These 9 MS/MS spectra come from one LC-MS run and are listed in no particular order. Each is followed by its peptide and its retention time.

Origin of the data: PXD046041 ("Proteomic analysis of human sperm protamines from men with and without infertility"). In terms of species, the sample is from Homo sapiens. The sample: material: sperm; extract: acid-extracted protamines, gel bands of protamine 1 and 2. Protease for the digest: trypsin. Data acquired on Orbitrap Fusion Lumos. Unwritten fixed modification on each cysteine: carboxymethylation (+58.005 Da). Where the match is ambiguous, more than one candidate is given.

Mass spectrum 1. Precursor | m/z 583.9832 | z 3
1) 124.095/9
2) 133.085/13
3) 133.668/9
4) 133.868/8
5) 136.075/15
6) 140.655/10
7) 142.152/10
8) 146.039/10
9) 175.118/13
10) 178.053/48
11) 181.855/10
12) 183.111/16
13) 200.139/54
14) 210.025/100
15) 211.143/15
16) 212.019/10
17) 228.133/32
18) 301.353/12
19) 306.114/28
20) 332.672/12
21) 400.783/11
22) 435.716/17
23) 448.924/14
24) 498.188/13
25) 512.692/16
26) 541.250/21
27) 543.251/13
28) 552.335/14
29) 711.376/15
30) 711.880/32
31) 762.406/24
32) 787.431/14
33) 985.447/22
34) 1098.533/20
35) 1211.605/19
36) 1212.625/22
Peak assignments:
ion	m/z
y1	175.118
y4	541.250
y7(2+)	435.716
y8	985.447
y9	1098.533
y10	1211.605
y12(2+)	711.376
b2	228.133
a2	200.139
PLLLD internal	552.335
Assignment: NITPLLLDMVVHNDR
Confidence: 0.99
RT (min): 23.1

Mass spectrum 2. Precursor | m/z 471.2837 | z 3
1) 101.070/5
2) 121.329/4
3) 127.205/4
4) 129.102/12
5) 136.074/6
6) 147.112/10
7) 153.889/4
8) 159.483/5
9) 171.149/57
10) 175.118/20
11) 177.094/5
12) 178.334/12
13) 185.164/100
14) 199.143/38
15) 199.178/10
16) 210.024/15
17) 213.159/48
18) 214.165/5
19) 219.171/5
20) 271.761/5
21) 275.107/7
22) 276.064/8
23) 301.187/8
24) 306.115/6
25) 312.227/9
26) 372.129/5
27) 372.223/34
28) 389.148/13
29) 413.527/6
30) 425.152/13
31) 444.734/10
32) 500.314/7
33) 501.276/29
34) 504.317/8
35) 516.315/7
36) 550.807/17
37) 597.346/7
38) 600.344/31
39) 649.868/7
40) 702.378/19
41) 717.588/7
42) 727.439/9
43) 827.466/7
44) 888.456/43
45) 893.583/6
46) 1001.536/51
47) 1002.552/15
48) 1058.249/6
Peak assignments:
ion	m/z
y1	147.112
y3	372.223
y4	500.314
y6	727.439
y7	888.456
y7(2+)	444.734
y8	1001.536
y8(2+)	501.276
y9(2+)	550.807
y10(2+)	600.344
y11(2+)	649.868
b2	213.159
b3	312.227
y1-18	129.102
a2	185.164
VV-28 internal	171.149
VV internal	199.143
LC internal	275.107
CN internal	276.064
LCN internal	389.148
Imm-Q	101.070
Assignment: LVVVLCNLKPQK
Confidence: 0.99
RT (min): 19.9

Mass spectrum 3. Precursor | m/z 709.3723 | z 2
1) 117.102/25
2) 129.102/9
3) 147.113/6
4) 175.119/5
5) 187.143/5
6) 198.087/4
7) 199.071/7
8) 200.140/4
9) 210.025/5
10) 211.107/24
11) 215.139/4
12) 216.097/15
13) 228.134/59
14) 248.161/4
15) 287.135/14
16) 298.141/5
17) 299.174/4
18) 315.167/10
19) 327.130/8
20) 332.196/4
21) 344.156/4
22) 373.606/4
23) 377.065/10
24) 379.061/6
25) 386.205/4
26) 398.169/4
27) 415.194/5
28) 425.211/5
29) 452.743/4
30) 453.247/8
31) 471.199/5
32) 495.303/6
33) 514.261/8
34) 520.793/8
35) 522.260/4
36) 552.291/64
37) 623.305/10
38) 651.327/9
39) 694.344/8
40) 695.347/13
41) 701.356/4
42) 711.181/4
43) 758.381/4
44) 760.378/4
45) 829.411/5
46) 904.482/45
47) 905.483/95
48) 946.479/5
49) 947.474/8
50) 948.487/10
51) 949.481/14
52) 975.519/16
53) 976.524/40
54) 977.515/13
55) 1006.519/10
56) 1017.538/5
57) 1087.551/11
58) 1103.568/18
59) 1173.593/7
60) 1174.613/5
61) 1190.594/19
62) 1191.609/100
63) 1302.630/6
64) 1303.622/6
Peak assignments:
ion	m/z
y1	147.113
y2	248.161
y4	522.260
y5	623.305
y6	694.344
y8	904.482
y8(2+)	452.743
y9	975.519
y10	1103.568
y10(2+)	552.291
b2	228.134
b3	315.167
b5	514.261
y1-18	129.102
y11-17	1173.593
y12-17(2+)	651.327
b2-17	211.107
b3-17	298.141
b4-18	425.211
a2	200.140
SQA internal	287.135
QSQ internal	344.156
QSQA internal	415.194
Assignment: VQSQAPLATCLTK
Confidence: 0.99
RT (min): 18.0

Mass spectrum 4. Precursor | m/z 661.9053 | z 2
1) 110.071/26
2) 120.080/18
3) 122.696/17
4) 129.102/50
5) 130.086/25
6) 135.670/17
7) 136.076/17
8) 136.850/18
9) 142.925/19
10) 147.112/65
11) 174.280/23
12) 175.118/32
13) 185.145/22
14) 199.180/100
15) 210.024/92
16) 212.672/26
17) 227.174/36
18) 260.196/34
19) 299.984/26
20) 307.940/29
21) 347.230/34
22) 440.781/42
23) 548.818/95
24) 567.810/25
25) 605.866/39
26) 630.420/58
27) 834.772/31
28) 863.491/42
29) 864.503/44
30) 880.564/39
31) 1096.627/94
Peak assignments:
ion	m/z
y1	147.112
y2	260.196
y3	347.230
y6	630.420
y8	880.564
y8(2+)	440.781
y10	1096.627
y10(2+)	548.818
b2	227.174
b8	863.491
y1-18	129.102
y1-17	130.086
a2	199.180
Imm-H	110.071
Assignment: IISEHLAVISIK
Confidence: 0.99
RT (min): 20.0

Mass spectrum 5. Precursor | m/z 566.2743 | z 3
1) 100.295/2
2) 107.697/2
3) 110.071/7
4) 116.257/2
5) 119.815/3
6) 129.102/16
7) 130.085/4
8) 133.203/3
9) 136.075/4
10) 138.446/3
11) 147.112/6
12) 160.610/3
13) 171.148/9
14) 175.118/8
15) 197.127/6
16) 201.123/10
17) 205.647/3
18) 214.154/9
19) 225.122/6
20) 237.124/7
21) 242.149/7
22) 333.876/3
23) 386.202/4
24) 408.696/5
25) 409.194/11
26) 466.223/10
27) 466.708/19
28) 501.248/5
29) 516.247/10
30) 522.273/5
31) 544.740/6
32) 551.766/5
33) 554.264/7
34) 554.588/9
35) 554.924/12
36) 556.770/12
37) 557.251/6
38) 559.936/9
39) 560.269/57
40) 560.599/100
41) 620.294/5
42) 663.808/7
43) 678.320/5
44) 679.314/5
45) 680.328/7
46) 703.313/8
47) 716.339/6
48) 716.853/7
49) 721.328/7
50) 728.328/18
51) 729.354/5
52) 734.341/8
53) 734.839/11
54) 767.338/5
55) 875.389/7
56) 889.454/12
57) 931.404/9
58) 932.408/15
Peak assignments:
ion	m/z
y1	147.112
y8	875.389
y10(2+)	551.766
y11(2+)	620.294
y12(2+)	663.808
y13(2+)	728.328
b2	242.149
y1-18	129.102
y1-17	130.085
y6-18	703.313
b2-17	225.122
b14-17(2+)	767.338
a2	214.154
parent-18(3+)	560.269
parent-17(3+)	560.599
Imm-H	110.071
Assignment: QLESHRAPGPSTCQK
Confidence: 0.99
RT (min): 11.6

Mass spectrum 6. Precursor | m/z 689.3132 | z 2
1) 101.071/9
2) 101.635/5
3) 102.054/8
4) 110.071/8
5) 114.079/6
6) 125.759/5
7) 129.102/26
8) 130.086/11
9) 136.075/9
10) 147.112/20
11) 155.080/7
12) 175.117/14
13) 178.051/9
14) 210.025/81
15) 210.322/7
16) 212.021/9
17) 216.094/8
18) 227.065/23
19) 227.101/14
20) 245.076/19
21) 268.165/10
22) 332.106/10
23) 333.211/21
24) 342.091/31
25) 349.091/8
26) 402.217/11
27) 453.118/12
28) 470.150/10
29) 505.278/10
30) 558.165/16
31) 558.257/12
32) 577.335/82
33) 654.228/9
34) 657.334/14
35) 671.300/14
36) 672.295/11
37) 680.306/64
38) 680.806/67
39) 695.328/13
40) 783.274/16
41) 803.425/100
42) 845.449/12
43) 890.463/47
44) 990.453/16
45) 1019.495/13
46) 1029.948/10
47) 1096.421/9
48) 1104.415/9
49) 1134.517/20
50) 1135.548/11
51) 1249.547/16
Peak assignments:
ion	m/z
y1	147.112
y3	333.211
y5	577.335
y7	803.425
y7(2+)	402.217
y8	890.463
y9	1019.495
y10	1134.517
y11	1249.547
y1-18	129.102
y1-17	130.086
b2-17	227.065
b3-17	342.091
b4-18	470.150
b5-17	558.165
b6-18	654.228
b7-18	783.274
a1	101.071
a2	216.094
parent-18(2+)	680.306
parent-17(2+)	680.806
PE internal	227.101
DE internal	245.076
DES internal	332.106
PEPFS internal	558.257
Imm-E	102.054
Assignment: QDDESPEPFSVK
Confidence: 0.99
RT (min): 17.2

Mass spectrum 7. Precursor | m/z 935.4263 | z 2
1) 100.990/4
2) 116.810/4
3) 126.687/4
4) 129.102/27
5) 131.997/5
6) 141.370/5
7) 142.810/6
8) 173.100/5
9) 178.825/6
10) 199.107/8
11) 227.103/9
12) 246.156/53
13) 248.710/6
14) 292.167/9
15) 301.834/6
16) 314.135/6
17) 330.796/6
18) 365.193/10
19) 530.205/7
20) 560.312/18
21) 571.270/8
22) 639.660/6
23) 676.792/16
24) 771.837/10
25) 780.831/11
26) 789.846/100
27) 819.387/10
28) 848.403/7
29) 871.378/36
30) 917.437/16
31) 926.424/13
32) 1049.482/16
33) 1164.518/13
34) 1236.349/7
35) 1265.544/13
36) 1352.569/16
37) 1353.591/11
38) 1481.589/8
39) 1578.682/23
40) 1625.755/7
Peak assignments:
ion	m/z
y2	246.156
y5	560.312
y8	819.387
y10	1049.482
y11	1164.518
y12	1265.544
y13	1352.569
y13(2+)	676.792
y15	1578.682
y15(2+)	789.846
y16(2+)	871.378
b2	292.167
y15-18(2+)	780.831
parent-18(2+)	926.424
PE-28 internal	199.107
PE internal	227.103
PES internal	314.135
PESTD internal	530.205
Assignment: KYPESTDTESGDAKDAR
Confidence: 0.99
RT (min): 11.4

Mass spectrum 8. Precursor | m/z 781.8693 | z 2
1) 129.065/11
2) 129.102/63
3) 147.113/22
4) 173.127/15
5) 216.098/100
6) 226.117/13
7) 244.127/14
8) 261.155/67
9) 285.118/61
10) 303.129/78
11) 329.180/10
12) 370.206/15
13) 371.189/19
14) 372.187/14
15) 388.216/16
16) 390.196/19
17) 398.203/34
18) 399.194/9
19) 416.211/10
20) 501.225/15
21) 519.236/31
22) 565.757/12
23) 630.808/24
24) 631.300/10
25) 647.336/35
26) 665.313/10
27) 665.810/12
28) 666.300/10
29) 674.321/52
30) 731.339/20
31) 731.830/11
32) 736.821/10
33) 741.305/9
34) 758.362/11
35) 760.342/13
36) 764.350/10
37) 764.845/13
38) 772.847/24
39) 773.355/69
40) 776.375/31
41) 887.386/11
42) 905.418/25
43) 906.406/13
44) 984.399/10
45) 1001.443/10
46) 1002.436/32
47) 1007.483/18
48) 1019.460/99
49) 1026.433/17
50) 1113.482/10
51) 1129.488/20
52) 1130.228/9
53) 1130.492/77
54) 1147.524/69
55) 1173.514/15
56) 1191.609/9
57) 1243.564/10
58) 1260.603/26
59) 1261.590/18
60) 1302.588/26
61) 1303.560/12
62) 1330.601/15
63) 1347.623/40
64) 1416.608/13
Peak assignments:
ion	m/z
y1	147.113
y2	261.155
y3	390.196
y4	519.236
y5	647.336
y6	776.375
y7	905.418
y8	1019.460
y9	1147.524
y10	1260.603
y10(2+)	630.808
y11	1347.623
y11(2+)	674.321
y12(2+)	731.339
b2	216.098
b3	303.129
b4	416.211
b11	1302.588
b12	1416.608
y1-18	129.102
y2-17	244.127
y3-18	372.187
y4-18	501.225
y6-18	758.362
y8-18	1001.443
y8-17	1002.436
y9-17	1130.492
y9-17(2+)	565.757
y10-17	1243.564
y11-17	1330.601
y11-18(2+)	665.313
y11-17(2+)	665.810
b3-18	285.118
b4-18	398.203
b4-17	399.194
a4	388.216
parent-17(2+)	773.355
SLQ internal	329.180
Assignment: TNSLQNEEKEENK
Confidence: 0.99
RT (min): 11.5

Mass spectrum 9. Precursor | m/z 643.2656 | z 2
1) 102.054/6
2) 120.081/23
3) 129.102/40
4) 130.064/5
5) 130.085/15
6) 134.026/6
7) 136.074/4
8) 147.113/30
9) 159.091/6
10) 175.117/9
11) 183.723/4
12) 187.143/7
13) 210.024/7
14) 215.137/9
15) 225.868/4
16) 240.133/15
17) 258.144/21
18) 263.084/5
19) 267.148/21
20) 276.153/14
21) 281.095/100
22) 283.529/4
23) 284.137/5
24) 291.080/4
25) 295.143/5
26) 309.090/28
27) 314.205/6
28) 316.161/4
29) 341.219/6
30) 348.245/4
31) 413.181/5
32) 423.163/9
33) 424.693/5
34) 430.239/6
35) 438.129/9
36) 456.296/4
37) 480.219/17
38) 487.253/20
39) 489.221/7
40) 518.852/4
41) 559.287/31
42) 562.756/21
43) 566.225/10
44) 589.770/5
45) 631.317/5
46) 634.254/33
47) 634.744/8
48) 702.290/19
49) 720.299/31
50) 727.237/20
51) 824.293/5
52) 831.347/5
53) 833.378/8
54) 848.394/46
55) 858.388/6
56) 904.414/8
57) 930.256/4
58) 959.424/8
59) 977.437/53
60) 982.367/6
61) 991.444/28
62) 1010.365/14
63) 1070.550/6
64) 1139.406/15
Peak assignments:
ion	m/z
y1	147.113
y2	276.153
y4	559.287
y5	720.299
y6	848.394
y7	977.437
y7(2+)	489.221
y8(2+)	562.756
b2	309.090
b3	438.129
b4	566.225
b5	727.237
b6	824.293
b7	1010.365
b8	1139.406
y1-18	129.102
y1-17	130.085
y2-18	258.144
y5-18	702.290
y7-18	959.424
y7-18(2+)	480.219
b2-18	291.080
a1	134.026
a2	281.095
parent-18(2+)	634.254
parent-17(2+)	634.744
PW internal	284.137
PWE internal	413.181
Imm-E	102.054
Imm-F	120.081
Imm-W	159.091
Assignment: CFEKCPWEK
Confidence: 0.99
RT (min): 17.9